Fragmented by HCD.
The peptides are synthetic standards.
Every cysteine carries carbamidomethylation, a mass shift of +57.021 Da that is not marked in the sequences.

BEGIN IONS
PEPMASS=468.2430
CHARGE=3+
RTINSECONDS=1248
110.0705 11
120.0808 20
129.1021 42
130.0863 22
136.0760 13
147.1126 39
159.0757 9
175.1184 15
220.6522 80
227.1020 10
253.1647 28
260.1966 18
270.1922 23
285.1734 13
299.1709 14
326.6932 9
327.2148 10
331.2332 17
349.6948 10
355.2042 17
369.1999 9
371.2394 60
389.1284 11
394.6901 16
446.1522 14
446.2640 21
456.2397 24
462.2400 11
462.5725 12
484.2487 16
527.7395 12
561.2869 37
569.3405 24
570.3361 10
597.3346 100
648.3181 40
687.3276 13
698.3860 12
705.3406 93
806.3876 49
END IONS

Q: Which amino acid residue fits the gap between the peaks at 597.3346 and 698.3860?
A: Here the gap is 101.0514, a match for threonine (T) with its residue mass of 101.0477.

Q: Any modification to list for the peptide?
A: Nope.

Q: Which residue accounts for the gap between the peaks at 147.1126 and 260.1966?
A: The gap amounts to 113.0840; the matching residue is leucine or isoleucine (L/I) at residue mass 113.0841.

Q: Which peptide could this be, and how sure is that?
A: IRTPETGSDDAIK [99%]

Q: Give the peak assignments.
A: 147.1126: y1 | 260.1966: y2 | 331.2332: y3 | 446.2640: y4 | 561.2869: y5 | 648.3181: y6 | 705.3406: y7 | 806.3876: y8 | 270.1922: b2 | 371.2394: b3 | 597.3346: b5 | 299.1709: b5 2+ | 698.3860: b6 | 349.6948: b6 2+ | 129.1021: y1-H2O | 130.0863: y1-NH3 | 687.3276: y7-H2O | 394.6901: y8-H2O 2+ | 253.1647: b2-NH3 | 369.1999: b7-H2O 2+ | 527.7395: b10-H2O 2+ | 569.3405: a5 | 462.2400: precursor-H2O 3+ | 462.5725: precursor-NH3 3+ | 159.0757: int TG | 227.1020: int PE | 389.1284: int SDDA | 484.2487: int RTPE

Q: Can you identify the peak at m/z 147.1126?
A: Ion: y1. m/z: 147.1126. Corresponds to the last residue (K), charge 1+.

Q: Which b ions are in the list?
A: b2, b3, b5 and b6.